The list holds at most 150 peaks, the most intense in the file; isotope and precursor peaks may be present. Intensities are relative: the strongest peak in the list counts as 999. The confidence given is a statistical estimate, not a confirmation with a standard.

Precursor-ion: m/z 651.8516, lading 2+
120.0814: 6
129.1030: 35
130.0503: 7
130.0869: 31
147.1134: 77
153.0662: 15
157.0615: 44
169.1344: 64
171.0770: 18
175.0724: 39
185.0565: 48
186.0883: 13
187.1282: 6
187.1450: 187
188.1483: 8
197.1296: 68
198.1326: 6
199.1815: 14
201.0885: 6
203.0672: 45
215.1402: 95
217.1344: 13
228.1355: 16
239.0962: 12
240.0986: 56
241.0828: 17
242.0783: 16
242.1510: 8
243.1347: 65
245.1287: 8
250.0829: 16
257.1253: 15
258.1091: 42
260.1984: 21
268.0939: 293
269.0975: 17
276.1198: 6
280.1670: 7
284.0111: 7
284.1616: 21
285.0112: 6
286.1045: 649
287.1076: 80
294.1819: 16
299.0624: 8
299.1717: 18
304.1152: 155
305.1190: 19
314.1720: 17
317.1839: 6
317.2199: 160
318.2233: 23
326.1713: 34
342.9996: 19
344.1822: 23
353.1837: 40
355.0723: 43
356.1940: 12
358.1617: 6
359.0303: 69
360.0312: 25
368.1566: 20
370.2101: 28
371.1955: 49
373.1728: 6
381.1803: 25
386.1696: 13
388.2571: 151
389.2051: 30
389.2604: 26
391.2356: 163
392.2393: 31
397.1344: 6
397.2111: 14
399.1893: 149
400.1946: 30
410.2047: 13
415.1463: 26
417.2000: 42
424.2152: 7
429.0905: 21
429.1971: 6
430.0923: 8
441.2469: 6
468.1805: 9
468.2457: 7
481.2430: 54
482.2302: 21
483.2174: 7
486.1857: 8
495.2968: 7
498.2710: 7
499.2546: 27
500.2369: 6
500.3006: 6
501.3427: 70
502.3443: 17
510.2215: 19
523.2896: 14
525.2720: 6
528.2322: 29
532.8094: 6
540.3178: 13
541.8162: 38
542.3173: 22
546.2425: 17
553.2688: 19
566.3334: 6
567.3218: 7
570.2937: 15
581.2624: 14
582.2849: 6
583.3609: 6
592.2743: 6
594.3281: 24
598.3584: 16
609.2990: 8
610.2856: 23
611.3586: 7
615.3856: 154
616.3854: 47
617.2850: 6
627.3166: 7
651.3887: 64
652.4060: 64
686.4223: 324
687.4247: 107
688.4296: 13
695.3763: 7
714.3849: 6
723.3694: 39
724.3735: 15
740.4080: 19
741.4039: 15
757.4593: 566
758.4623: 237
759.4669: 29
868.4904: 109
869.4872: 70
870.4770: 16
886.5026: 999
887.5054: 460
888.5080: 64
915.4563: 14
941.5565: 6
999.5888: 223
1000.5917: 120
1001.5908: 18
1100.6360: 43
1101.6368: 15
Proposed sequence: N(deam)STIEAANLAGLK, 0.99
Elemental formula: C55H95N15O21
Theoretical neutral mass: 1301.6827 Da
Precursor error: +4.6 ppm
Species: Homo sapiens
Assigned peaks: {"147.1134": "y1", "260.1984": "y2", "317.2199": "y3", "388.2571": "y4", "501.3427": "y5", "615.3856": "y6", "686.4223": "y7", "757.4593": "y8", "886.5026": "y9", "999.5888": "y10", "500.3006": "y10(2+)", "1100.6360": "y11", "203.0672": "b2", "304.1152": "b3", "417.2000": "b4", "546.2425": "b5", "617.2850": "b6", "129.1030": "y1-H2O", "130.0869": "y1-NH3", "598.3584": "y6-NH3", "868.4904": "y9-H2O", "541.8162": "y11-H2O(2+)", "185.0565": "b2-H2O", "286.1045": "b3-H2O", "399.1893": "b4-H2O", "528.2322": "b5-H2O", "175.0724": "a2", "276.1198": "a3", "389.2051": "a4", "186.0883": "AN internal", "187.1450": "TI-CO internal", "197.1296": "TI-H2O internal", "201.0885": "EA internal", "215.1402": "TI internal", "228.1355": "NL internal", "242.1510": "LAG internal", "243.1347": "IE internal", "257.1253": "AAN internal", "299.1717": "ANL internal", "314.1720": "IEA internal", "326.1713": "TIE-H2O internal", "344.1822": "TIE internal", "356.1940": "NLAG internal", "370.2101": "AANL internal", "386.1696": "EAAN internal", "188.1483": "TI-CO internal isotope", "198.1326": "TI-H2O internal isotope", "287.1076": "b3-H2O isotope", "305.1190": "b3 isotope", "318.2233": "y3 isotope", "389.2604": "y4 isotope", "400.1946": "b4-H2O isotope", "502.3443": "y5 isotope", "542.3173": "y11-H2O(2+) isotope", "616.3854": "y6 isotope", "687.4247": "y7 isotope", "688.4296": "y7 2nd isotope", "758.4623": "y8 isotope", "759.4669": "y8 2nd isotope", "869.4872": "y9-H2O isotope", "887.5054": "y9 isotope", "888.5080": "y9 2nd isotope", "1000.5917": "y10 isotope", "1001.5908": "y10 2nd isotope", "1101.6368": "y11 isotope"}

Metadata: This one is from Homo sapiens. Cleavage enzyme: trypsin. Fragmented using HCD.